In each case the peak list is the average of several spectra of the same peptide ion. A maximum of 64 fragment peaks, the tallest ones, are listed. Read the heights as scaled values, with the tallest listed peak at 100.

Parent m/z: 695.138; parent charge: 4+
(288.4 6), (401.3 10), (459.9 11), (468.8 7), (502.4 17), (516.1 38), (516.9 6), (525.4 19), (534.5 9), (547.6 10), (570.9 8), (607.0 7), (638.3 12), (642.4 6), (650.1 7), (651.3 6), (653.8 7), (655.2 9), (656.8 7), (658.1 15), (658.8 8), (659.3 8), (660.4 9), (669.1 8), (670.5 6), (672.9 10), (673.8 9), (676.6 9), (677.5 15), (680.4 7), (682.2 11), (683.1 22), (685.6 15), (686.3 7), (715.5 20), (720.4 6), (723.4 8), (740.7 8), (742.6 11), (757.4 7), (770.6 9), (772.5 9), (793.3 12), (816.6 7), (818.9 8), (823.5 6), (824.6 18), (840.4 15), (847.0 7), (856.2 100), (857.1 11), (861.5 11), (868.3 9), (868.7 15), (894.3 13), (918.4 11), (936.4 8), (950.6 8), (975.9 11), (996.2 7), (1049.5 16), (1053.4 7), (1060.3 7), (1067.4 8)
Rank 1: ETIAKPNVTIPEAVEEIDIGGVTLLR (good)
Chemical formula: C123H209N31O41; Calculated mass: 2776.5222 Da
Interpreted peaks:
(288.4 6) "y2", (401.3 10) "y3", (459.9 11) "none", (468.8 7) "none", (502.4 17) "y4", (516.1 38) "none", (516.9 6) "none", (525.4 19) "b5-H2O or b10-H2O++", (534.5 9) "b10++", (547.6 10) "none", (570.9 8) "none", (607.0 7) "none", (638.3 12) "none", (642.4 6) "none", (650.1 7) "none", (651.3 6) "none", (653.8 7) "none", (655.2 9) "none", (656.8 7) "none", (658.1 15) "y12++", (658.8 8) "none", (659.3 8) "none", (660.4 9) "none", (669.1 8) "none", (670.5 6) "none", (672.9 10) "none", (673.8 9) "none", (676.6 9) "none", (677.5 15) "none", (680.4 7) "none", (682.2 11) "none", (683.1 22) "b13++", (685.6 15) "none", (686.3 7) "none", (715.5 20) "y7", (720.4 6) "none", (723.4 8) "none", (740.7 8) "none", (742.6 11) "none", (757.4 7) "none", (770.6 9) "none", (772.5 9) "none", (793.3 12) "none", (816.6 7) "none", (818.9 8) "none", (823.5 6) "none", (824.6 18) "none", (840.4 15) "none", (847.0 7) "none", (856.2 100) "y16++", (857.1 11) "none", (861.5 11) "b16++", (868.3 9) "none", (868.7 15) "none", (894.3 13) "none", (918.4 11) "b17++", (936.4 8) "none", (950.6 8) "none", (975.9 11) "b18++", (996.2 7) "none", (1049.5 16) "none", (1053.4 7) "none", (1060.3 7) "none", (1067.4 8) "none"

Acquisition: Sample origin: Schizosaccharomyces pombe. Precursors were fragmented using CID. Fragment masses are of low resolution, good to about 0.5 m/z.